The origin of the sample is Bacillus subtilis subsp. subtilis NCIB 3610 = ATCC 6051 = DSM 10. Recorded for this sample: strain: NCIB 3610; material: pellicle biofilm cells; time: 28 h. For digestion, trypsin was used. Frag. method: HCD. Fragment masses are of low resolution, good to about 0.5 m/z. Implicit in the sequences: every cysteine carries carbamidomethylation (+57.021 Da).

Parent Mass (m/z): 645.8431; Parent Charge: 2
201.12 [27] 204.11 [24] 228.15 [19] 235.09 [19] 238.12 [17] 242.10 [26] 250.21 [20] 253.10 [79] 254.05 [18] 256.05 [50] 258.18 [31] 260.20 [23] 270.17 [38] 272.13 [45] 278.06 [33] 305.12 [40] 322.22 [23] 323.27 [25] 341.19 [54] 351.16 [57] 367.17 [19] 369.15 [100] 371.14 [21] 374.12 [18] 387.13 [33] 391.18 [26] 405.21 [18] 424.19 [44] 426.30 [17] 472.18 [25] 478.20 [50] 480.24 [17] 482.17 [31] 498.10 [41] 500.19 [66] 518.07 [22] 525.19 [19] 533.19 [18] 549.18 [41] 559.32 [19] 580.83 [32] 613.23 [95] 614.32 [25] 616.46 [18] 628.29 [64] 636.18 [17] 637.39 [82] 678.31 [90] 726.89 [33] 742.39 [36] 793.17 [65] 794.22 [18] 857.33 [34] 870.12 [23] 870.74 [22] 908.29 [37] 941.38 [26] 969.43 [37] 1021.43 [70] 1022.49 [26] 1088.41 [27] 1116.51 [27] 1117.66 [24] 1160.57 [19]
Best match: LRIDDEQVFR
Est. probability: 0.99
Other possibilities: none
Calculated monoisotopic mass: 1289.6728 Da; Mass error: -0.9 ppm; Intensity explained: 37%; Bond coverage: 7 of 9; Protein match: Probable licABCH operon regulator (licR, P46321); Protein positions: 64-73; Precursor neutral mass: 1289.672 Da
Explained peaks: y2+ +FR = 322.22 | y4+ +QV = 549.18 | y5+ +E = 678.31 | y6+ +D = 793.17 | y7+ +D = 908.29 | y8+ +I = 1021.43 | b2+ +LR = 270.17 | b4+ +ID = 498.10 | b5+ +D = 613.23 | b6+ +E = 742.39 | b8+ +QV = 969.43 | b9+ +F = 1116.51 | b2-NH3+ = 253.10 | b4-H2O+ = 480.24 | a2+ = 242.10 | a8+ = 941.38 | b5+ isotope = 614.32 | y6+ isotope = 794.22 | y8+ isotope = 1022.49 | b9+ isotope = 1117.66